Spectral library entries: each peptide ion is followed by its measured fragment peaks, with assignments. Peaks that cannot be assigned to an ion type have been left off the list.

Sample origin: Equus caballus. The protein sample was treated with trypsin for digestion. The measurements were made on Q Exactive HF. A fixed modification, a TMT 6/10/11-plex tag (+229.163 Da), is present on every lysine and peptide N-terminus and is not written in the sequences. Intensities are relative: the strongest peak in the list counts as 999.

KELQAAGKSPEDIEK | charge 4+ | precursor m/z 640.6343
230.17 999 tag ion
294.22 76 b1 2+
342.13 68 internal PED
358.74 453 b2 2+
376.28 425 y1
415.28 256 b3 2+
479.31 470 b4 2+
505.32 301 y2
514.83 258 b5 2+
534.34 128 b9 3+
550.35 150 b6 2+
578.86 74 b7 2+
587.43 60 b1
609.70 83 b11 3+
610.04 103 b11 3+ iso1
618.40 452 y3
636.13 111 precursor-H2O 4+
636.38 199 precursor-NH3 4+
648.05 577 b12 3+
716.47 80 b2
728.75 78 b14 3+
730.92 151 y9 2+
733.43 226 y4
757.49 49 b8 2+
766.44 134 y10 2+
801.96 208 y11 2+
857.48 45 y12-NH3 2+
862.47 68 y5
865.99 84 y12 2+
922.53 62 y13 2+
957.61 100 b4
959.53 416 y6
971.56 184 b12 2+
1028.66 54 b5
1046.56 203 y7
1099.69 70 b6
ID confidence: near certain, 99%

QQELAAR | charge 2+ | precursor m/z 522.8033
112.09 116 R-NH3 immonium
158.09 257 y1-NH3
175.12 999 y1
229.13 166 y2-NH3
230.17 670 tag ion
300.17 79 y3-NH3
330.23 115 a1
358.23 222 b1
371.19 41 internal QEL
430.28 202 y4
442.23 53 internal QELA
486.29 190 b2
559.32 58 y5
587.33 116 a3
615.33 500 b3
687.38 193 y6
728.41 304 b4
799.45 273 b5
870.49 86 b6
ID confidence: near certain, 99%

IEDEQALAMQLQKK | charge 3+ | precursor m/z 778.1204
230.17 999 tag ion
315.26 100 a1
343.25 126 b1
376.28 239 y1
431.30 56 y3 2+
472.30 102 b2
487.84 54 y4 2+
551.87 34 y5 2+
587.32 244 b3
617.39 52 y6 2+
652.91 58 y7 2+
709.45 28 y8 2+
716.37 108 b4
733.53 83 y2
744.97 25 y9 2+
772.45 91 precursor-NH3 3+
809.00 31 y10 2+
816.43 25 a5
844.42 142 b5
861.59 115 y3
873.52 67 y11 2+
915.46 262 b6
974.68 105 y4
995.55 51 y13 2+
1028.54 126 b7
1085.71 27 y5-NH3
1099.58 138 b8
1102.73 73 y5
1230.62 42 b9
1233.77 79 y6
1304.81 94 y7
1358.68 42 b10
1417.90 33 y8
ID confidence: near certain, 99%

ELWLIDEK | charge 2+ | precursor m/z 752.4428
159.09 55 W immonium
230.17 999 tag ion
272.17 51 internal LW-CO
300.17 72 internal LW
331.22 256 a1
359.21 715 b1
376.28 413 y1
413.25 33 internal LWL
444.30 175 a2
472.30 523 b2
487.31 55 y2-H2O
505.32 573 y2
620.35 324 y3
630.38 163 a3
658.38 465 b3
733.43 280 y4
743.46 45 a4
771.46 394 b4
846.51 255 y5
884.54 148 b5
999.57 276 b6
1032.59 225 y6
1128.62 62 b7
1145.68 124 y7
ID confidence: near certain, 99%

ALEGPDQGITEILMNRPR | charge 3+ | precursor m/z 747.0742
112.09 58 R-NH3 immonium
158.09 42 y1-NH3
175.12 255 y1
186.09 44 internal QG
197.13 45 internal IT-H2O
213.09 115 internal PD
215.14 61 internal IT
230.17 999 tag ion
231.10 80 internal TE
243.13 35 internal LE
255.15 46 y2-NH3
270.11 102 internal GPD
272.17 232 y2
273.21 165 a1
301.21 257 b1
341.15 53 internal PDQ
344.18 46 internal ITE
386.30 58 a2
393.72 40 y6 2+
398.17 46 internal GPDQ
414.29 210 b2
450.26 110 y7 2+
515.34 61 a3
525.29 81 y4-NH3
542.31 44 y4
543.33 363 b3
565.31 76 y9 2+
582.34 73 b4-H2O
600.36 399 b4
650.36 41 y11 2+
656.33 135 y5-NH3
673.36 90 y5
705.39 51 y12-H2O 2+
705.88 105 y12-NH3 2+
714.39 254 y12 2+
769.41 188 y6-NH3
786.44 116 y6
812.43 408 b6
848.94 107 y15 2+
849.44 129 y15 2+ iso1
882.50 97 y7-NH3
899.52 79 y7
913.46 56 y16 2+
940.49 107 b7
970.00 49 y17 2+
980.49 35 b8-NH3
997.52 422 b8
1011.54 81 y8-NH3
1028.57 73 y8
1082.60 38 a9
1110.60 60 b9
1112.59 210 y9-NH3
1129.62 155 y9
1225.67 43 y10-NH3
1282.70 85 y11-NH3
1299.72 46 y11
1340.68 46 b11
ID confidence: near certain, 99%